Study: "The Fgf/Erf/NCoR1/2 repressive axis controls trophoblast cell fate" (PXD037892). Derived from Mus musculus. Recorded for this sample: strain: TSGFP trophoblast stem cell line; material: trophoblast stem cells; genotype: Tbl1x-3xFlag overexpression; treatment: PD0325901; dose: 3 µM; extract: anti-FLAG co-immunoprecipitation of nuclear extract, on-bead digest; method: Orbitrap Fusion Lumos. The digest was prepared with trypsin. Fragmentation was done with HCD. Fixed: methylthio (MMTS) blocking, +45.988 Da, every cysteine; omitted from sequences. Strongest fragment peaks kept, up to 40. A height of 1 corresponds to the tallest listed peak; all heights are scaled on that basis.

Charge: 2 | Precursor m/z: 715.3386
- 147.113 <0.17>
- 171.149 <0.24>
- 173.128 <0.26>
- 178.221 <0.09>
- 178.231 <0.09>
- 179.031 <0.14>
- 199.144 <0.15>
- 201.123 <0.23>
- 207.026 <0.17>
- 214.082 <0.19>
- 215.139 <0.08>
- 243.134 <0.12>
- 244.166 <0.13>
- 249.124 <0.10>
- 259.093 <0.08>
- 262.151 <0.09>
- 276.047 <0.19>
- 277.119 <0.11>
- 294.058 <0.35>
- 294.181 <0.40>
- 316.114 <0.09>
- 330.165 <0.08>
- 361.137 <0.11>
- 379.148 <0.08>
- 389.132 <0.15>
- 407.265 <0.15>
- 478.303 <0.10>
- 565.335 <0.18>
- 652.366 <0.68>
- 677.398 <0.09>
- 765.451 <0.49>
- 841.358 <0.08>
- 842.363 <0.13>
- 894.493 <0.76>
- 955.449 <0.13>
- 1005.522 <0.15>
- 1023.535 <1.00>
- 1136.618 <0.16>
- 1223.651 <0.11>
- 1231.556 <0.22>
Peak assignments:
* 147.113 = y(1)
* 294.181 = y(2)
* 407.265 = y(3)
* 478.303 = y(4)
* 565.335 = y(5)
* 652.366 = y(6)
* 765.451 = y(7)
* 894.493 = y(8)
* 1023.535 = y(9)
* 1136.618 = y(10)
* 1223.651 = y(11)
* 207.026 = b(2)
* 294.058 = b(3)
* 1005.522 = y(9)-H2O
* 276.047 = b(3)-H2O
* 389.132 = b(4)-H2O
* 179.031 = a(2)
* 173.128 = int(SL-CO)
* 201.123 = int(SL)
* 215.139 = int(LE-CO)
* 243.134 = int(LE)
* 259.093 = int(EE)
* 330.165 = int(SLE)
Assignment: GCSLEELSSAIFK
Chance of being right: 0.99
Alternatives: nothing close
Modified residues: only the fixed ones
Calculated mass: 1428.6629 Da
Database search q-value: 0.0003
Species: Mus musculus
Observed mass: 1428.663 Da
Order taken from the database: G1-C2